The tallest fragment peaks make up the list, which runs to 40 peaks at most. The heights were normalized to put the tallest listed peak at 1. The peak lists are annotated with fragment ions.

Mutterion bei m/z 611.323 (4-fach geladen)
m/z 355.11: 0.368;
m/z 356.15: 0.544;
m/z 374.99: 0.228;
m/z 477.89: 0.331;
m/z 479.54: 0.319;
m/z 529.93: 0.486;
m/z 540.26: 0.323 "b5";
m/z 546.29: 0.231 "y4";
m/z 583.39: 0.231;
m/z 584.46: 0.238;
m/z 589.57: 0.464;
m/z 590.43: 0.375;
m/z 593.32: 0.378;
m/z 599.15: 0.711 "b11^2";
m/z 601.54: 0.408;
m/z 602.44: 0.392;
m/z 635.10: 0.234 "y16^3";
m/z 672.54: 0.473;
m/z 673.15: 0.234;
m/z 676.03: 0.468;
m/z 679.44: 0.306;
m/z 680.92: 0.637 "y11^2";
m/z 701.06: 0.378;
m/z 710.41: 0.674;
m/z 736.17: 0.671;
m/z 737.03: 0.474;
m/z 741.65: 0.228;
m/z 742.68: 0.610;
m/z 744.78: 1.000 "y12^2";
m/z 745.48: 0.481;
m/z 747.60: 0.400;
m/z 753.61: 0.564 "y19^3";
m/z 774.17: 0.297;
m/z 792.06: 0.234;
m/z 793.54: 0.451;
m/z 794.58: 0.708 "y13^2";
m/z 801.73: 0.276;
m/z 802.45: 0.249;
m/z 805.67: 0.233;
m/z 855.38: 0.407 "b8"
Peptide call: AIEILSDIVQNSKLDEQEIER
Match probability: 90%
Elemental formula: C104H176N28O39
Explained intensity: 29%
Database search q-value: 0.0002
Residues whose order the peaks leave open: A1-I2, E3-L5, S6-I8, S12-Q17, E18-R21

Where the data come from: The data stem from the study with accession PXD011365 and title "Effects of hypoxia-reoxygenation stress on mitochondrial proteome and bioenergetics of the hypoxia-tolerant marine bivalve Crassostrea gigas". The sample material stems from Magallana gigas. Conditions of this sample: material: gill mitochondria; extract: phosphoprotein-enriched mitochondrial proteins. Proteolytic enzyme: trypsin. Expect fragment mass errors of up to 0.5 m/z.